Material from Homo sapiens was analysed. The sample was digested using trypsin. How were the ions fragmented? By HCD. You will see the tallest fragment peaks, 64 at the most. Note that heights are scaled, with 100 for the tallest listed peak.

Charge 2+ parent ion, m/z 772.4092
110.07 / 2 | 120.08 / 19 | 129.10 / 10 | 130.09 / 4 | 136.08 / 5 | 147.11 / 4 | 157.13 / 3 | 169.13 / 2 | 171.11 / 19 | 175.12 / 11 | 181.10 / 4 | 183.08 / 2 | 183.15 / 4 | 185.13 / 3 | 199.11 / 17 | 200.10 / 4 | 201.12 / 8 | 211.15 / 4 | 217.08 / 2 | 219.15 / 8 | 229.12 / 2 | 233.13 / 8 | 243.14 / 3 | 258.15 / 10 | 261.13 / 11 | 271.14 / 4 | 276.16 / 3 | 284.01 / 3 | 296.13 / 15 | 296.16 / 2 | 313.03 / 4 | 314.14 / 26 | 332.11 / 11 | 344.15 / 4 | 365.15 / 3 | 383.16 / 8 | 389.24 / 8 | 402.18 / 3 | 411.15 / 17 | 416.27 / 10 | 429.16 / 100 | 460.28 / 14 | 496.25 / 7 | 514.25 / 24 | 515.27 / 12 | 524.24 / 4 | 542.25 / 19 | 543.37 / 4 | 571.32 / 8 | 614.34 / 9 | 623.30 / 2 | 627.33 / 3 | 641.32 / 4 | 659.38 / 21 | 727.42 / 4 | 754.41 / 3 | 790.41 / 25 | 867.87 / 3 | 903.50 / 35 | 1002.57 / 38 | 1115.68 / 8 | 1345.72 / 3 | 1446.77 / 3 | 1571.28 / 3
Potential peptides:
  PTDDIVLMAQALEK (secure)
PTMs: none
Monoisotopic mass: 1542.7963 Da
Intensity explained: 75%
Protein's organism: Homo sapiens
Order taken from the database: A9-Q10
Labelled peaks: 147.11 = y1 +K; 276.16 = y2 +E; 389.24 = y3 +L; 460.28 = y4 +A; 659.38 = y6 +AQ; 790.41 = y7 +M; 903.50 = y8 +L; 1002.57 = y9 +V; 1345.72 = y12 +DDI; 1446.77 = y13 +T; 199.11 = b2 +PT; 314.14 = b3 +D; 429.16 = b4 +D; 542.25 = b5 +I; 641.32 = b6 +V; 754.41 = b7 +L; 129.10 = y1-H2O; 130.09 = y1-NH3; 258.15 = y2-H2O; 571.32 = y5-NH3; 181.10 = b2-H2O; 296.13 = b3-H2O; 411.15 = b4-H2O; 524.24 = b5-H2O; 623.30 = b6-H2O; 171.11 = a2; 514.25 = a5; 157.13 = int. AL-CO; 185.13 = int. AL; 200.10 = int. AQ; 201.12 = int. DI-CO; 217.08 = int. TD; 229.12 = int. DI; 243.14 = int. LE; 332.11 = int. TDD; 344.15 = int. DDI; 402.18 = int. MAQA